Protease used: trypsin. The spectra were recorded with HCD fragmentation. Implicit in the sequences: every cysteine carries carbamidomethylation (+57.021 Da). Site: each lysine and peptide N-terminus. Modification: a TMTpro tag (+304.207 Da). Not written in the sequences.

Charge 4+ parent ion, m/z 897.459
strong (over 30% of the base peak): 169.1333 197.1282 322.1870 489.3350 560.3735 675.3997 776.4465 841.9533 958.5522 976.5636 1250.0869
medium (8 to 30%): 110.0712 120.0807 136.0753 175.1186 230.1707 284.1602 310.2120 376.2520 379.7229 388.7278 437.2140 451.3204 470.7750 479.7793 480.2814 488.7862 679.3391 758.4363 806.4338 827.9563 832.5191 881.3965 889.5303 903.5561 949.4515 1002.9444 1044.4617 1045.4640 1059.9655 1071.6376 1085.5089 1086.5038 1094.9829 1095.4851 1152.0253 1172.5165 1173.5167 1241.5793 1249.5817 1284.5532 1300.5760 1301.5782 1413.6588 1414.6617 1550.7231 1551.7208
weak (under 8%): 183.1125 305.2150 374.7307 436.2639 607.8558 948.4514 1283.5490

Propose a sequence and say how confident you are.
AIADTLSIPVIANGGSHDHIQQYSDIEDFR (0.99)

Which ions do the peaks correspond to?
175.1186 y1 | 322.1870 y2 | 437.2140 y3 | 679.3391 y5 | 881.3965 y7 | 1044.4617 y8 | 1172.5165 y9 | 1300.5760 y10 | 1413.6588 y11 | 1550.7231 y12 | 1094.9829 y19++ | 1249.5817 y22++ | 376.2520 b1 | 489.3350 b2 | 560.3735 b3 | 675.3997 b4 | 776.4465 b5 | 889.5303 b6 | 976.5636 b7 | 1283.5490 y10-NH3 | 758.4363 b5-H2O | 958.5522 b7-H2O | 1071.6376 b8-H2O | 169.1333 int(PV-CO) | 197.1282 int(PV) | 310.2120 int(IPV) | 110.0712 immonium H | 120.0807 immonium F | 136.0753 immonium Y | 305.2150 cleaved tag | 1045.4640 y8 isotope | 1173.5167 y9 isotope | 1284.5532 y10-NH3 isotope | 1301.5782 y10 isotope | 1414.6617 y11 isotope | 1551.7208 y12 isotope

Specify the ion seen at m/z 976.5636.
m/z: 976.5636 | Ion: b7 | Description: the first 7 residues (AIADTLS), charge 1+